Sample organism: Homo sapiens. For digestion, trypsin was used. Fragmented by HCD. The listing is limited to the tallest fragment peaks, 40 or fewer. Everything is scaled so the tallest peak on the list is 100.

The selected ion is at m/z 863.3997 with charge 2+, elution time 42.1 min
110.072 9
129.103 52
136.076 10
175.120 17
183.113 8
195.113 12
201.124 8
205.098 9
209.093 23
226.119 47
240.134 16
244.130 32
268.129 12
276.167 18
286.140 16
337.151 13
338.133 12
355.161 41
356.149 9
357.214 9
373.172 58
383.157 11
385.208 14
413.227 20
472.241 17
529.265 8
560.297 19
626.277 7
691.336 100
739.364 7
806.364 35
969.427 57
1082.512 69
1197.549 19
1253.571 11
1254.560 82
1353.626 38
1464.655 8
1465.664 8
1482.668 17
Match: DKEVGN[Deamidated]LYDMFHTR
Confidence: 0.99
Molecular formula: C75H112N20O25S
Calculated mass: 1724.7828 Da
Explained intensity: 82%
Backbone bonds with an ion: 12 of 13
Stretches of unproven order: D1-K2
Fragment ions:
110.072	imm. H
136.076	imm. Y
175.120	y(1)+
226.119	b(2)-H2O+
244.130	b(2)+
268.129	int(EVG-H2O)
276.167	y(2)+
286.140	int(EVG)
355.161	b(3)-H2O+
356.149	b(3)-NH3+
357.214	int(KEV)
373.172	b(3)+
385.208	int(VGN[Deamidated]L)
413.227	y(3)+
472.241	b(4)+
529.265	b(5)+
560.297	y(4)+
626.277	b(6)-H2O+
691.336	y(5)+
739.364	b(7)-H2O+
806.364	y(6)+
969.427	y(7)+
1082.512	y(8)+
1197.549	y(9)+
1254.560	y(10)+
1353.626	y(11)+
1464.655	y(12)-H2O+
1465.664	y(12)-H2O+ M+1
1482.668	y(12)+